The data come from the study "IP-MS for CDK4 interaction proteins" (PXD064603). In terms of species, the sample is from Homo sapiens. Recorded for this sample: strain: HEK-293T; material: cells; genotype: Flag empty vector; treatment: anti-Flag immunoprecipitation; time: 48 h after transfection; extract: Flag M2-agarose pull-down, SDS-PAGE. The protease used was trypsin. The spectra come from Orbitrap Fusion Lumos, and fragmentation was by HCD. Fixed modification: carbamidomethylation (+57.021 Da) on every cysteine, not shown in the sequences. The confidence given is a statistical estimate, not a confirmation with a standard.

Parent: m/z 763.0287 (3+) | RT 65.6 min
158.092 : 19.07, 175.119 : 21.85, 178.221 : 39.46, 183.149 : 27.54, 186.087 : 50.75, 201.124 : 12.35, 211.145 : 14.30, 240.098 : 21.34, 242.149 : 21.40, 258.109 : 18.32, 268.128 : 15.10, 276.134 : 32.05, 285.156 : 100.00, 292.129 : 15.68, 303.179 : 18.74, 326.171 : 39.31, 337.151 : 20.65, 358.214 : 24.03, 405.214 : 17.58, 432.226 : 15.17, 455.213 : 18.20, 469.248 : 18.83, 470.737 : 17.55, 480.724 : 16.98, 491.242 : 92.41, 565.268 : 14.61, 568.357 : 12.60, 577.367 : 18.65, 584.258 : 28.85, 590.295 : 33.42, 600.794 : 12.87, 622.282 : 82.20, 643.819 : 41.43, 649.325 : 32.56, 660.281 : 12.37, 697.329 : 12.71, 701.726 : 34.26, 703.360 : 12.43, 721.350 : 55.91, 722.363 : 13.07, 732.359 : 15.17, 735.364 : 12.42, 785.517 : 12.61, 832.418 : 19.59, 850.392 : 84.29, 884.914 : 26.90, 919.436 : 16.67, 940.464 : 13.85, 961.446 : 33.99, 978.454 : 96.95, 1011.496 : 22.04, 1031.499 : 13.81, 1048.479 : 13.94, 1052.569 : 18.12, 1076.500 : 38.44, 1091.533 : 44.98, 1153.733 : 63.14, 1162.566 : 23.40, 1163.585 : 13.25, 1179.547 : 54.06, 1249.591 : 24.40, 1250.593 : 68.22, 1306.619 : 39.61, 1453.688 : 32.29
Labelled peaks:
- b3, 285.16
- y8, 978.45
- y4, 491.24
- y7, 850.39
- y5, 622.28
- y6, 721.35
- b2, 186.09
- y9, 1091.53
- y12, 1306.62
- y13, 1453.69
- y16++, 884.91
- y11, 1249.59
- y10, 1162.57
- y1, 175.12
- LQ internal, 242.15
- QE-H2O internal, 240.10
- a2, 158.09
- y2, 303.18
- QE internal, 258.11
- AVFS internal, 405.21
- y8-H2O++, 480.72
- y17-H2O++, 919.44
- FGS internal, 292.13
- b4, 432.23
- b3-NH3, 268.13
Putative IDs:
* NAVFSPSMFGSALQEVMGMQR, 0.99
Chemical formula: C98H155N27O30S3
Explained intensity: 50%
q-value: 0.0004
From protein: Rho GTPase-activating protein 39 (ARHGAP39, Q9C0H5)
Organism: Homo sapiens